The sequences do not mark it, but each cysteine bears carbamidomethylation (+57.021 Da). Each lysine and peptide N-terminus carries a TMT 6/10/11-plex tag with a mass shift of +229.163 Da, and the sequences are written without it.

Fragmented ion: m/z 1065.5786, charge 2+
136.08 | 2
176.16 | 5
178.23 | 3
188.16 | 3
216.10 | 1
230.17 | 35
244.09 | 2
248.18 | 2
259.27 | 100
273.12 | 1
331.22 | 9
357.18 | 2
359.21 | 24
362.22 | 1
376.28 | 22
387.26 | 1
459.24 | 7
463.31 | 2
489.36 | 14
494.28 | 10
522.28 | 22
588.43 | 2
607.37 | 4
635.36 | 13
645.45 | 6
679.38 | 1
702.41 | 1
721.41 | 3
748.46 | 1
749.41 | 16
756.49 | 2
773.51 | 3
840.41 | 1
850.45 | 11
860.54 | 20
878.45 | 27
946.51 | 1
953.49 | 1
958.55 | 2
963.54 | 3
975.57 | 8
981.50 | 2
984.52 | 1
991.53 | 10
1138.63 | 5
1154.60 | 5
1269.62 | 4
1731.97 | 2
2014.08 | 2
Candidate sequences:
1) EYLNEIYN[+0.9840]SQGVLK at M+1 (90%)
Theoretical neutral mass: 2128.1458 Da
Share of listed intensity explained: 68%
Bonds covered: 13 of 13
Protein: Uncharacterized protein YybI (yybI, P37495)
Protein positions: 179-192
Species: Bacillus subtilis
Measured neutral mass: 2129.143 Da (M+1 peak)
Fragment assignments:
136.08 | 2 immonium Y
176.16 | 5 n/a
178.23 | 3 n/a
188.16 | 3 n/a
216.10 | 1 internal SQ
230.17 | 35 cleaved tag
244.09 | 2 internal NE
248.18 | 2 n/a
259.27 | 100 n/a
273.12 | 1 internal SQG
331.22 | 9 a1
357.18 | 2 internal LNE
359.21 | 24 b1
362.22 | 1 n/a
376.28 | 22 y1
387.26 | 1 n/a
459.24 | 7 n/a
463.31 | 2 n/a
489.36 | 14 y2
494.28 | 10 a2
522.28 | 22 b2
588.43 | 2 y3
607.37 | 4 a3
635.36 | 13 b3
645.45 | 6 y4
679.38 | 1 n/a
702.41 | 1 n/a
721.41 | 3 a4
748.46 | 1 n/a
749.41 | 16 b4
756.49 | 2 y5-NH3
773.51 | 3 y5
840.41 | 1 n/a
850.45 | 11 a5
860.54 | 20 y6
878.45 | 27 b5
946.51 | 1 n/a
953.49 | 1 n/a
958.55 | 2 y7-NH3
963.54 | 3 a6
975.57 | 8 y7
981.50 | 2 n/a
984.52 | 1 n/a
991.53 | 10 b6
1138.63 | 5 y8
1154.60 | 5 b7
1269.62 | 4 b8
1731.97 | 2 n/a
2014.08 | 2 n/a

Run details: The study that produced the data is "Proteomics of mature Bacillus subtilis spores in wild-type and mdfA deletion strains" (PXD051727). Taxonomy: Bacillus subtilis PY79. Experimental condition: strain: PY79; material: mature spores; extract: high pH reversed-phase peptide fraction; fraction: 3. Proteins were proteolysed with trypsin. Spectra were acquired on Orbitrap Fusion.